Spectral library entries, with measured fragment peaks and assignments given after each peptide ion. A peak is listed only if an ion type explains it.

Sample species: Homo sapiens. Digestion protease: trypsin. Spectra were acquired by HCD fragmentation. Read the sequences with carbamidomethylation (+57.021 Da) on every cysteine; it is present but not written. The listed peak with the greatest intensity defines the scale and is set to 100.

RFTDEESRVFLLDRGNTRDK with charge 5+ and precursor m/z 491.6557
194.111=8 = b3-H2O²⁺ | 276.182=14 = a2
304.177=36 = b2 | 377.228=5 = a3
387.214=17 = b3-H2O | 405.225=28 = b3
423.731=11 = y7²⁺ | 472.732=7 = y8-NH3²⁺
481.244=26 = y8²⁺ | 488.054=17 = precursor-H2O⁵⁺
488.255=24 = precursor-NH3⁵⁺ | 488.454=17 = precursor-NH3⁵⁺+i
488.654=8 = precursor-NH3⁵⁺+2i | 503.228=6 = b4-NH3
520.252=100 = b4 | 528.781=6 = y9-H2O²⁺
529.277=13 = y9-NH3²⁺ | 537.787=70 = y9²⁺
559.645=47 = y14³⁺ | 560.773=19 = b9²⁺
594.329=33 = y10²⁺ | 602.660=44 = y15³⁺
625.297=5 = b10-H2O²⁺ | 634.309=33 = b10²⁺
645.674=28 = y16³⁺ | 646.008=37 = y16³⁺+i
649.294=30 = b5 | 667.859=12 = y11²⁺
672.339=6 = y6-H2O | 684.016=17 = y17³⁺
690.355=6 = y6 | 690.850=13 = b11²⁺
778.335=16 = b6
Estimated confidence: 99%